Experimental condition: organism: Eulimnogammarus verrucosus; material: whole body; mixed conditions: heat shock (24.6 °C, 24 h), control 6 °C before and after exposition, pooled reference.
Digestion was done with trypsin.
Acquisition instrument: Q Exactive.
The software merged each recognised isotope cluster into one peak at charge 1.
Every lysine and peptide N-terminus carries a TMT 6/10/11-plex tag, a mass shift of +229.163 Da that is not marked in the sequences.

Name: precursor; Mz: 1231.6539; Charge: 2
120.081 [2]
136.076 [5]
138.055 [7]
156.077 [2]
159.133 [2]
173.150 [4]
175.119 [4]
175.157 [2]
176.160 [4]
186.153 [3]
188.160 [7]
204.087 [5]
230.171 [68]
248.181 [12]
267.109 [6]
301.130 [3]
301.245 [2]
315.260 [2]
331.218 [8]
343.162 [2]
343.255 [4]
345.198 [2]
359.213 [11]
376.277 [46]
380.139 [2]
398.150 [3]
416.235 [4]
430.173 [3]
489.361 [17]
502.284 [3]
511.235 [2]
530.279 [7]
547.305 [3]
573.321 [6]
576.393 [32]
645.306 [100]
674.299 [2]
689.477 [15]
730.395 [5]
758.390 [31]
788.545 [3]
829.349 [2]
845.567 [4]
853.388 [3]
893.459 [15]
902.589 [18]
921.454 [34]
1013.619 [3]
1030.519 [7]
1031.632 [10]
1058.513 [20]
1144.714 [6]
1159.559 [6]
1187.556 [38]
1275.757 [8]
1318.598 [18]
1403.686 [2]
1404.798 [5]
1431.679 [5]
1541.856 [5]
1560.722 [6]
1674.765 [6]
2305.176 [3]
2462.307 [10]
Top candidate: EGNDLYHEMIEGGVISLK
Reliability: 99%
Formula: C103[13C]8H178N24[15N]2O34S | Monoisotopic mass: 2461.2929 Da | Measured neutral mass: 2461.293 Da | Order not fixed by the main ion series: none
Ions assigned: 136.076 (imm Y), 230.171 (cleaved tag), 267.109 (int. HE), 301.130 (int. YH), 331.218 (a1), 343.162 (int. NDL), 359.213 (b1), 376.277 (y1), 380.139 (int. HEM-H2O), 398.150 (int. HEM), 416.235 (b2), 430.173 (int. YHE), 489.361 (y2), 502.284 (a3), 511.235 (int. HEMI), 530.279 (b3), 576.393 (y3), 645.306 (b4), 689.477 (y4), 730.395 (a5), 758.390 (b5), 788.545 (y5), 845.567 (y6), 893.459 (a6), 902.589 (y7), 921.454 (b6), 1013.619 (y8-H2O), 1030.519 (a7), 1031.632 (y8), 1058.513 (b7), 1144.714 (y9), 1159.559 (a8), 1187.556 (b8), 1275.757 (y10), 1318.598 (b9), 1403.686 (a10), 1404.798 (y11), 1431.679 (b10), 1541.856 (y12), 1560.722 (b11), 1674.765 (b13), 2462.307 (parent)